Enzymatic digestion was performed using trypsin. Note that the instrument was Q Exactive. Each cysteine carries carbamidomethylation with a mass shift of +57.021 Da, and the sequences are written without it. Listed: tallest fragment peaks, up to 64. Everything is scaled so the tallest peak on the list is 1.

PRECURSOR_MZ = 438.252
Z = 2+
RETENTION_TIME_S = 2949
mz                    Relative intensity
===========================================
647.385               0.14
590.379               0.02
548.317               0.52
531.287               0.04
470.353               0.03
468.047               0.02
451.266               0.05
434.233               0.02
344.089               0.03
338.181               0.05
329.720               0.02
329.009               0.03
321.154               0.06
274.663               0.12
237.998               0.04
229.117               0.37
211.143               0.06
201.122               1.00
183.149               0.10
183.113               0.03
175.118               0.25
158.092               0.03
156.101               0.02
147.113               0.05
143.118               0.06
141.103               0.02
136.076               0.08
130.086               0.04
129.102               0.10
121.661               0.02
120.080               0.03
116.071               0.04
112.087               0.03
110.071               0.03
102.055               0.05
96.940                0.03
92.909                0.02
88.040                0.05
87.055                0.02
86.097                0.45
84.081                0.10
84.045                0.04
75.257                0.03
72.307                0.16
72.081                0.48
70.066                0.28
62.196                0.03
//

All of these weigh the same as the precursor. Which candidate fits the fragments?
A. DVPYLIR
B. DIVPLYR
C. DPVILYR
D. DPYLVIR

DIVPLYR, option B.

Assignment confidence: 0.99
Interpreted peaks:
70.066	immonium P
72.081	immonium V
86.097	immonium L/I
88.040	a1
112.087	immonium R-NH3
136.076	immonium Y
158.092	y1-NH3
175.118	y1
183.149	internal PL-CO
201.122	a2
211.143	internal PL
229.117	b2
274.663	y4++
321.154	y2-NH3
338.181	y2
451.266	y3
531.287	y4-NH3
548.317	y4
647.385	y5